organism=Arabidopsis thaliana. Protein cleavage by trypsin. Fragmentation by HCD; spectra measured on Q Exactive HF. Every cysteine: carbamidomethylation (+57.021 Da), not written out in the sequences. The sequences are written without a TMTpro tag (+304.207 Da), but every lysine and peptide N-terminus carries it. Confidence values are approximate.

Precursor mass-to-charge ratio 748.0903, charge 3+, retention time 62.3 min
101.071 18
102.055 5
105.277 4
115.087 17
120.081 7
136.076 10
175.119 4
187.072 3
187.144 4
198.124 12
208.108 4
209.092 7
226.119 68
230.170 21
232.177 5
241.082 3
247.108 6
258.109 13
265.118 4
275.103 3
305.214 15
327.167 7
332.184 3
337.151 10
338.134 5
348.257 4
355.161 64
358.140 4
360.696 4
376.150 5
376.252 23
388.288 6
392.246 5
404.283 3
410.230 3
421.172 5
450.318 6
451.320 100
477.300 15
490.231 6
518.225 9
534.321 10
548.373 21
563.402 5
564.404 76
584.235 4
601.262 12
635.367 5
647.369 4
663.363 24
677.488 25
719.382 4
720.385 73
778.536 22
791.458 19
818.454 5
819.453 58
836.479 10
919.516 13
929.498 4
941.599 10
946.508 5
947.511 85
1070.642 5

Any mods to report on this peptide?
Negative.

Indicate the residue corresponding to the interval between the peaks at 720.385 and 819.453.
Subtraction gives 99.068, which matches the residue mass of valine (V) (99.068).

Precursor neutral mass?
By the relation M = (m/z − 1.00728) × 3, M is 2241.249 Da.

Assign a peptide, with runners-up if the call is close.
ATGEGVQPQEYTLIK (prob. 0.99)

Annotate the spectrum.
101.071,Imm-Q
102.055,Imm-E
136.076,Imm-Y
187.072,int(GE)
198.124,int(QP-CO)
226.119,int(QP)
247.108,int(YT-H2O)
258.109,int(QE)
265.118,int(YT)
305.214,cleaved tag
337.151,int(PQE-H2O)
348.257,a1
355.161,int(PQE)
376.252,b1
421.172,int(QEY)
451.320,y1
477.300,b2
518.225,int(PQEY)
534.321,b3
564.404,y2
635.367,a4
663.363,b4
677.488,y3
720.385,b5
778.536,y4
791.458,a6
819.453,b6
919.516,a7
929.498,b7-H2O
941.599,y5
947.511,b7
1070.642,y6

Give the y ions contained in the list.
y1, y2, y3, y4, y5 and y6.